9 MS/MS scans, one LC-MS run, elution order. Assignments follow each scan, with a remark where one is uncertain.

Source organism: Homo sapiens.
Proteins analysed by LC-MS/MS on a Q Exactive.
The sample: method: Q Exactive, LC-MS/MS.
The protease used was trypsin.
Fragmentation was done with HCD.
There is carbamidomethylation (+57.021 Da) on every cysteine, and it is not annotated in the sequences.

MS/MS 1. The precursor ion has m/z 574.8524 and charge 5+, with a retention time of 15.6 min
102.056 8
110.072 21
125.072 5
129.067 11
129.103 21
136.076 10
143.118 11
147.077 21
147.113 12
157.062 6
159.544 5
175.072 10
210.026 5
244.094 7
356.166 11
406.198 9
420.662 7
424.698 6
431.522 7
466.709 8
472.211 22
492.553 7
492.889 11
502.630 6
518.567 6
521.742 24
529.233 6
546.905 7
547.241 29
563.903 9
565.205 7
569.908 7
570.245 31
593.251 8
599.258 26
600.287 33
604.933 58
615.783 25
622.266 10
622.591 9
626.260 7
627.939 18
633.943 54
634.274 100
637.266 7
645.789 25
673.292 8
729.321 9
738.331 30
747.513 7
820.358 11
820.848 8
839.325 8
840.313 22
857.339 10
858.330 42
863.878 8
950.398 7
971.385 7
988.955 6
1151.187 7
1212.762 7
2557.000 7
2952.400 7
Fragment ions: 600.287 = y6; 645.789 = y13^2+; 492.889 = y15^3+ +GQ(deam); 820.358 = y16^2+ +Y; 547.241 = y16^3+; 863.878 = y17^2+ +S; 634.274 = y19^3+ +SS; 626.260 = b6; 857.339 = b9 +SSG; 529.233 = b11^2+ +LS; 356.166 = y7-17^2+; 424.698 = y8-17^2+; 637.266 = y13-17^2+; 839.325 = b9-18; 840.313 = b9-17; 420.662 = b9-17^2+; 102.056 = imm E; 110.072 = imm H; 136.076 = imm Y
Top candidate: SEQHGSSSGLSSSYGQ(deam)HGSGSHQSSGHGR
Certainty: 65%
Other contenders: SEQHGSSSGLSSSYGQHGSGSHQ(deam)SSGHGR [20%]; another sequence or form [15%]

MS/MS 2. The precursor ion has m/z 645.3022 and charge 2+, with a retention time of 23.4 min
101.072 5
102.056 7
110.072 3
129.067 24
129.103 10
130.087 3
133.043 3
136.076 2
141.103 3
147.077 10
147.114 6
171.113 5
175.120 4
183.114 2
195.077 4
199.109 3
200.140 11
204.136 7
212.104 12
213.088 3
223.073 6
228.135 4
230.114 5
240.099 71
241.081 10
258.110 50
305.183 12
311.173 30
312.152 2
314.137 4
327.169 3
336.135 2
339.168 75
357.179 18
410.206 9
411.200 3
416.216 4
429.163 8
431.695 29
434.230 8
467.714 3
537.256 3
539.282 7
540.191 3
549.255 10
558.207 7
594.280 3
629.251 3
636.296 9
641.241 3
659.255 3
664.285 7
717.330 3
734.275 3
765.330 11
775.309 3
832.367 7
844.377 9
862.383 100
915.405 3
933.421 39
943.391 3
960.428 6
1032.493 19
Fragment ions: 147.114 = y1 +K; 204.136 = y2 +G; 305.183 = y3 +T; 434.230 = y4 +E; 549.255 = y5 +D; 664.285 = y6 +D; 765.330 = y7 +T; 862.383 = y8 +P; 431.695 = y8^2+; 933.421 = y9 +A; 1032.493 = y10 +V; 258.110 = b2 +Q(deam)Q; 357.179 = b3 +V; 129.103 = y1-18; 130.087 = y1-17; 416.216 = y4-18; 844.377 = y8-18; 915.405 = y9-18; 240.099 = b2-18; 241.081 = b2-17; 339.168 = b3-18; 410.206 = b4-18; 102.056 = a1; 230.114 = a2; 636.296 = p-18^2+; 171.113 = internal VA; 199.109 = internal PT; 200.140 = internal QV-28; 228.135 = internal QV; 314.137 = internal PTD; 429.163 = internal PTDD; 558.207 = internal PTDDE; 659.255 = internal PTDDET; 101.072 = imm Q
Top candidate: Q(deam)QVAPTDDETGK
Certainty: 90%
Other contenders: QQ(deam)VAPTDDETGK [10%]

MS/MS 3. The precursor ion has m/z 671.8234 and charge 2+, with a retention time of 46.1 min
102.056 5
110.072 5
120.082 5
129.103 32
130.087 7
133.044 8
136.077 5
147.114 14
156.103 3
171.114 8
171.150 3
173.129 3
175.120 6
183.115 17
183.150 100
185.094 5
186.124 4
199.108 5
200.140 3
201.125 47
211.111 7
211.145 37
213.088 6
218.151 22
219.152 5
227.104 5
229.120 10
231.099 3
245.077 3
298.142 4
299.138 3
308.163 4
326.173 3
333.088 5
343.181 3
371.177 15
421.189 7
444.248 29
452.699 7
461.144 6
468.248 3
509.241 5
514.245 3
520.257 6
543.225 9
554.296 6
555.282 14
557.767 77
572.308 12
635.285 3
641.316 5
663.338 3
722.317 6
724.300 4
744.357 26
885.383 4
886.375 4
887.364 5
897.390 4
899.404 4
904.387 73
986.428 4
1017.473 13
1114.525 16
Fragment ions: 147.114 = y1 +K; 218.151 = y2 +A; 444.248 = y4 +PE; 572.308 = y5 +Q; 744.357 = y7 +GD; 904.387 = y8 +C; 452.699 = y8^2+; 1017.473 = y9 +I; 509.241 = y9^2+; 1114.525 = y10 +P; 557.767 = y10^2+; 229.120 = b2 +Q(deam)V; 326.173 = b3 +P; 899.404 = b8; 129.103 = y1-18; 130.087 = y1-17; 200.140 = y2-18; 554.296 = y5-18; 555.282 = y5-17; 886.375 = y8-18; 887.364 = y8-17; 211.111 = b2-18; 308.163 = b3-18; 102.056 = a1; 201.125 = a2; 183.150 = internal PI-28; 199.108 = internal PE-28; 211.145 = internal PI; 227.104 = internal PE; 298.142 = internal PEA; 333.088 = internal CGD; 371.177 = internal PIC; 461.144 = internal CGDQ; 543.225 = internal PICGD; 133.044 = imm C(cam)
Top candidate: Q(deam)VPICGDQPEAK
Certainty: 99%
Other contenders: -

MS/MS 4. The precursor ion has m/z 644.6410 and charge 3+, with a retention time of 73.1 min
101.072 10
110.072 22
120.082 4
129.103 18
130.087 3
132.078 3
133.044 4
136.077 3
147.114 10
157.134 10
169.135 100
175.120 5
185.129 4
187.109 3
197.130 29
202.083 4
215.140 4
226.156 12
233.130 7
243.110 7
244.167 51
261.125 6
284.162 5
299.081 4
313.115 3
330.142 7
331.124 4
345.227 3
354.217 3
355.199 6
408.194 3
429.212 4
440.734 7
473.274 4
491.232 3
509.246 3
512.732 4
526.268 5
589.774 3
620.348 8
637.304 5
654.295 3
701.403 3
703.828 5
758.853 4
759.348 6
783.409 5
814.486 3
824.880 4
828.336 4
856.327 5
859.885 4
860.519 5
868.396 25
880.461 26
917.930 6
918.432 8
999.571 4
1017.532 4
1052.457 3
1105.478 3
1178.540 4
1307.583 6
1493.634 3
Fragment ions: 147.114 = y1 +K; 244.167 = y2 +P; 473.274 = y4 +TQ; 620.348 = y5 +F; 783.409 = y6 +Y; 880.461 = y7 +P; 440.734 = y7^2+; 824.880 = y13^2+; 868.396 = y14^2+ +S; 917.930 = y15^2+ +V; 197.130 = b2 +PV; 284.162 = b3 +S; 1052.457 = b9; 129.103 = y1-18; 130.087 = y1-17; 226.156 = y2-18; 354.217 = y3-18; 355.199 = y3-17; 758.853 = y12-18^2+; 759.348 = y12-17^2+; 859.885 = y14-17^2+; 169.135 = a2; 187.109 = internal VS; 202.083 = internal SN; 233.130 = internal PY-28; 261.125 = internal PY; 313.115 = internal SNQ(deam)-18; 331.124 = internal SNQ(deam); 408.194 = internal PYF; 509.246 = internal PYFT; 637.304 = internal PYFTQ; 101.072 = imm Q; 110.072 = imm H; 120.082 = imm F; 133.044 = imm C(cam); 136.077 = imm Y; 918.432 = y15^2+ M+1
Top candidate: PVSNQ(deam)VECHPYFTQPK
Certainty: 50%
Other contenders: PVSN(deam)QVECHPYFTQPK [50%]

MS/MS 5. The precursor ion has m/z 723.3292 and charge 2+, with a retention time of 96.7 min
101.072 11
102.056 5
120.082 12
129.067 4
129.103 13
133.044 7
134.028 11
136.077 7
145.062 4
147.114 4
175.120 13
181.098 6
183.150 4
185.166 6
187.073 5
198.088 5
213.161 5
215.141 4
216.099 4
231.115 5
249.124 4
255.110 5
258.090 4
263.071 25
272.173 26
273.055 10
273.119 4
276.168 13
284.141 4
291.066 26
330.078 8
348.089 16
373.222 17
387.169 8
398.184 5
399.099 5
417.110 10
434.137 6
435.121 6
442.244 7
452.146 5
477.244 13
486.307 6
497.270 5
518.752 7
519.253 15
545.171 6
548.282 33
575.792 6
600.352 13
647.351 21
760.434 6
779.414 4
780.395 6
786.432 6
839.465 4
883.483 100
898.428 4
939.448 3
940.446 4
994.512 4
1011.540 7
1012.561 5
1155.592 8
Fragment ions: 175.120 = y1 +R; 272.173 = y2 +P; 373.222 = y3 +T; 486.307 = y4 +L; 600.352 = y5 +N; 786.432 = y6 +W; 883.483 = y7 +P; 442.244 = y7^2+; 1011.540 = y8 +Q; 1155.592 = y10 +GS; 434.137 = b4; 994.512 = y8-17; 497.270 = y8-18^2+; 545.171 = b5-17; 133.044 = a1; 255.110 = internal GSQ-18; 273.119 = internal GSQ; 398.184 = internal PWN; 101.072 = imm Q; 102.056 = imm E
Top candidate: CEGSQPWNLTPR picked at isotope +1
Certainty: 85%
Other contenders: another sequence or form [15%]

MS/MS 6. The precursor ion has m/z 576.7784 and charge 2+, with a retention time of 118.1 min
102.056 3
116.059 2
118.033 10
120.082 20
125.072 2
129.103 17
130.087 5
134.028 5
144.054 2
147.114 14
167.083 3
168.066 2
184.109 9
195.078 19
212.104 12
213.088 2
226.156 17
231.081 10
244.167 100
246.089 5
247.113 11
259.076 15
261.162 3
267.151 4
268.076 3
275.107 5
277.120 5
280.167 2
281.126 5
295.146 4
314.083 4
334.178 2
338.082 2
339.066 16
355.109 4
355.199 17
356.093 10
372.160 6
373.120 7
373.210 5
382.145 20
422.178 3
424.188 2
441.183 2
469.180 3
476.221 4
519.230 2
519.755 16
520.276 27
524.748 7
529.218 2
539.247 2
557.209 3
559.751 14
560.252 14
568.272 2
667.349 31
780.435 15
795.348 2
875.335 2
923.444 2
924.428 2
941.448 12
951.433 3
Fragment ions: 147.114 = y1 +K; 244.167 = y2 +P; 373.210 = y3 +E; 520.276 = y4 +F; 667.349 = y5 +F; 334.178 = y5^2+; 780.435 = y6 +I; 213.088 = b2 +N(deam)P; 373.120 = b3 +C; 129.103 = y1-18; 130.087 = y1-17; 226.156 = y2-18; 355.199 = y3-18; 923.444 = y7-17; 195.078 = b2-18; 355.109 = b3-18; 356.093 = b3-17; 469.180 = b4-17; 261.162 = internal IF; 267.151 = internal FF-28; 277.120 = internal FE; 295.146 = internal FF; 424.188 = internal FFE; 102.056 = imm E; 120.082 = imm F
Top candidate: N(deam)PCIFFEPK
Certainty: 99%
Other contenders: -

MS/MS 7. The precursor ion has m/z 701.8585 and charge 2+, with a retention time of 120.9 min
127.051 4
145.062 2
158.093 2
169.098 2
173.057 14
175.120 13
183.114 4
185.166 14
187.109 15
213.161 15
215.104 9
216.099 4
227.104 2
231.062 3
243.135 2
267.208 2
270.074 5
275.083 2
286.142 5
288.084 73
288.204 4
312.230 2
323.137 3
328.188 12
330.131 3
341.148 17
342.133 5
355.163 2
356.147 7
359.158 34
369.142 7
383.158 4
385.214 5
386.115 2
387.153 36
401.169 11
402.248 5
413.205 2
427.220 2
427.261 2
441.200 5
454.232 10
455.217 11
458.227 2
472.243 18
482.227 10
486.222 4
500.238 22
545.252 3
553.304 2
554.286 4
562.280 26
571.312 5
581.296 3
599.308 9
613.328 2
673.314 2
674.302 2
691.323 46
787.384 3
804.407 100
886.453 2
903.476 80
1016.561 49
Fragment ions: 175.120 = y1 +R; 288.204 = y2 +L; 402.248 = y3 +N; 562.280 = y4 +C; 691.323 = y5 +E; 804.407 = y6 +I; 903.476 = y7 +V; 1016.561 = y8 +L; 173.057 = b2 +GN(deam); 288.084 = b3 +D; 387.153 = b4 +V; 500.238 = b5 +L; 599.308 = b6 +V; 158.093 = y1-17; 545.252 = y4-17; 673.314 = y5-18; 674.302 = y5-17; 787.384 = y6-17; 886.453 = y7-17; 270.074 = b3-18; 369.142 = b4-18; 482.227 = b5-18; 581.296 = b6-18; 145.062 = a2; 359.158 = a4; 472.243 = a5; 571.312 = a6; 185.166 = internal VL-28; 187.109 = internal DV-28; 213.161 = internal VL; 215.104 = internal DV; 231.062 = internal N(deam)D; 243.135 = internal IE; 275.083 = internal CN; 312.230 = internal VLV; 328.188 = internal DVL; 330.131 = internal N(deam)DV
Top candidate: GN(deam)DVLVIECNLR
Certainty: 99%
Other contenders: -

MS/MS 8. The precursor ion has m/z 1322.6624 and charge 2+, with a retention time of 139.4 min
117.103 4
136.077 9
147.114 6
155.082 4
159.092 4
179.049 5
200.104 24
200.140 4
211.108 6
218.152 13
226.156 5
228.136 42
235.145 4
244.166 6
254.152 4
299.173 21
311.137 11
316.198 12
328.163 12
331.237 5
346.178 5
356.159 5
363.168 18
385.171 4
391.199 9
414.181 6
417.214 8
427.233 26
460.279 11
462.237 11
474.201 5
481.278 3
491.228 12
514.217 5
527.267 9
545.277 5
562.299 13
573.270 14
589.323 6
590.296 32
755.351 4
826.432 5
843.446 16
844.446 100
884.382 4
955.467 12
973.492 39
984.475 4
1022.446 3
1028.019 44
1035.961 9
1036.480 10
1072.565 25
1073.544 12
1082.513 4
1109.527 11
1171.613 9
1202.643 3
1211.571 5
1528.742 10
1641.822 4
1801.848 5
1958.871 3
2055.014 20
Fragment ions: 147.114 = y1 +K; 218.152 = y2 +A; 331.237 = y3 +I; 460.279 = y4 +Q(deam); 589.323 = y5 +E; 844.446 = y8 +PSA; 973.492 = y9 +E; 1072.565 = y10 +V; 1171.613 = y11 +V; 1528.742 = y14 +NNE; 1641.822 = y15 +I; 2055.014 = y19; 1028.019 = y19^2+; 228.136 = b2 +VQ; 299.173 = b3 +A; 427.233 = b4 +Q; 590.296 = b5 +Y; 843.446 = b8 +PGV; 826.432 = y8-18; 955.467 = y9-18; 211.108 = b2-17; 573.270 = b5-17; 200.140 = a2; 562.299 = a5; 155.082 = internal PG; 200.104 = internal QA; 254.152 = internal PGV; 328.163 = internal QAQ; 363.168 = internal AQY; 385.171 = internal EPSA; 414.181 = internal PGVC; 417.214 = internal YPGV; 491.228 = internal QAQY; 514.217 = internal PSAEQ(deam); 527.267 = internal PGVCI; 136.077 = imm Y
Top candidate: VQAQYPGVCINNEVVEPSAEQ(deam)IAK
Certainty: 99%
Other contenders: -

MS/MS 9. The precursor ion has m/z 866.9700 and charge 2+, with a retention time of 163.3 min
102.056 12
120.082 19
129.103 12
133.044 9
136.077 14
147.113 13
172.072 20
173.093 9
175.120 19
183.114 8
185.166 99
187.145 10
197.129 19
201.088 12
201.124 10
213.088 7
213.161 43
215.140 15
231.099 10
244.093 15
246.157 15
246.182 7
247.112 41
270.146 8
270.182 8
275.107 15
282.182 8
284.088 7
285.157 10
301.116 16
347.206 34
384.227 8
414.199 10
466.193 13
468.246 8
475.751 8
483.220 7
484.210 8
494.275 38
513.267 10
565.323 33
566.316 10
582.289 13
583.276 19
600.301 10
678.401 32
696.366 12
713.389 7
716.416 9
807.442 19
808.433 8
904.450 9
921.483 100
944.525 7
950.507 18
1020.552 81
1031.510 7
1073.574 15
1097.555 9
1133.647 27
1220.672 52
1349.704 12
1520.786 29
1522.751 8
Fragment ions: 175.120 = y1 +R; 246.157 = y2 +A; 347.206 = y3 +T; 494.275 = y4 +F; 678.401 = y6 +LA; 807.442 = y7 +E; 921.483 = y8 +N; 1020.552 = y9 +V; 1133.647 = y10 +L; 1220.672 = y11 +S; 1349.704 = y12 +Q(deam); 1520.786 = y14 +GN; 213.161 = b2 +VI; 270.182 = b3 +G; 384.227 = b4 +N; 513.267 = b5 +Q(deam); 600.301 = b6 +S; 713.389 = b7 +L; 904.450 = y8-17; 808.433 = y15-18^2+; 582.289 = b6-18; 583.276 = b6-17; 696.366 = b7-17; 185.166 = a2; 172.072 = internal GN; 173.093 = internal TA; 183.114 = internal SL-18; 201.124 = internal SL; 244.093 = internal NQ(deam); 285.157 = internal IGN; 301.116 = internal GNQ(deam); 414.199 = internal IGNQ(deam); 102.056 = imm E; 120.082 = imm F
Top candidate: VIGNQ(deam)SLVNELAFTAR
Certainty: 98%
Other contenders: -